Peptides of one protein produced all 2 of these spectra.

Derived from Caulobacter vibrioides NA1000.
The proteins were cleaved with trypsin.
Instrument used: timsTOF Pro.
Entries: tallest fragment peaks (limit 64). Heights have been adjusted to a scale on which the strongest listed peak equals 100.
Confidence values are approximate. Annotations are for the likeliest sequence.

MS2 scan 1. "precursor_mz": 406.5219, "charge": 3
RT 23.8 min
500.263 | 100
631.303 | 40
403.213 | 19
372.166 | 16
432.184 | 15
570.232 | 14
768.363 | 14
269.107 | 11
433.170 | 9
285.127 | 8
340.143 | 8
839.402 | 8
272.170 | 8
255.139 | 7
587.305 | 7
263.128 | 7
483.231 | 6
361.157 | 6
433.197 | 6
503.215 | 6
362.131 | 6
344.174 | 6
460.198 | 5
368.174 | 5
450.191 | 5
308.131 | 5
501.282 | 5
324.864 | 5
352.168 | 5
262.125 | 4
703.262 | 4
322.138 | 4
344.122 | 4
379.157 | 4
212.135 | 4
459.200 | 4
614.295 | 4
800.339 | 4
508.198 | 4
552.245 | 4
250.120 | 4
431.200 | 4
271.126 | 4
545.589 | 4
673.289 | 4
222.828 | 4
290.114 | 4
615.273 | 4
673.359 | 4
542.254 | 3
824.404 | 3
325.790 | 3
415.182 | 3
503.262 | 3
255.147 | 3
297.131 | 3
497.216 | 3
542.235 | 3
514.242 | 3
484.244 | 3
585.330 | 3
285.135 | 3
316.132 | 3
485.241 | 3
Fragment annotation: 272.170 y2, 403.213 y3, 500.263 y4, 631.303 y5, 768.363 y6, 839.402 y7, 379.157 b3, 450.191 b4, 255.147 y2-NH3, 483.231 y4-NH3, 361.157 b3-H2O, 362.131 b3-NH3, 432.184 b4-H2O, 433.170 b4-NH3, 570.232 b5-NH3, 285.127 b5-H2O^2+, 269.107 int. HM, 322.138 int. SYA, 340.143 int. AHM, 372.166 int. YAH, 459.200 int. SYAH
Peptide candidates:
1. QSYAHMPMPR | 0.99

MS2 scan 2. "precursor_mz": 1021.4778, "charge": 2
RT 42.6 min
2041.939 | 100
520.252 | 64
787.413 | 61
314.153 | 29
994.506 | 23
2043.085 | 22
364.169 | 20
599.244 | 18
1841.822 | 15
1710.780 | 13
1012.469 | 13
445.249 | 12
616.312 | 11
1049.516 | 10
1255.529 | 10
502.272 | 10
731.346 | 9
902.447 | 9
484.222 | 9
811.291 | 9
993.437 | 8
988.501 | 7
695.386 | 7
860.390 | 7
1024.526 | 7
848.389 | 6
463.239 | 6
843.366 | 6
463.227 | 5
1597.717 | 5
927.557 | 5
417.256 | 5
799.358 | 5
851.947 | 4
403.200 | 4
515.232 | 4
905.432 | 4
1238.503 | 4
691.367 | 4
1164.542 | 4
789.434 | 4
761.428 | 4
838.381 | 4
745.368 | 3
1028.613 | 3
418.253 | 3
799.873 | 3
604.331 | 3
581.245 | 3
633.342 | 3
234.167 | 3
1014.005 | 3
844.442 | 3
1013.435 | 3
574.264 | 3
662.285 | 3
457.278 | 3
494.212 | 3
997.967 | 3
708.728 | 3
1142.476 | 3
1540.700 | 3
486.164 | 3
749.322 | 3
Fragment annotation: 364.169 y3, 463.239 y4, 520.252 y5, 633.342 y6, 787.413 y8, 902.447 y9, 1049.516 y10, 1164.542 y11, 1540.700 y14, 1597.717 y15, 799.358 y15^2+, 1710.780 y16, 1841.822 y17, 445.249 b4, 502.272 b5, 616.312 b6, 731.346 b7, 993.437 b9, 1255.529 b11, 574.264 y11-NH3^2+, 314.153 b3-H2O, 860.390 b8-H2O, 1238.503 b11-NH3, 417.256 a4, 1012.469 p-H2O^2+, 2041.939 p
Peptide candidates:
1. VTMIGNDFDFDPGIGVC(cam)GK | 0.99

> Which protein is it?
Zn-dependent protease TldD (CCNA_03522, A0A0H3CDI5).

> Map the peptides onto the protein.
QSYAHMPMPR (349-358), VTMIGNDFDFDPGIGVCGK (434-452).

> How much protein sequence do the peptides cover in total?
29 of the 478 residues, or 6%.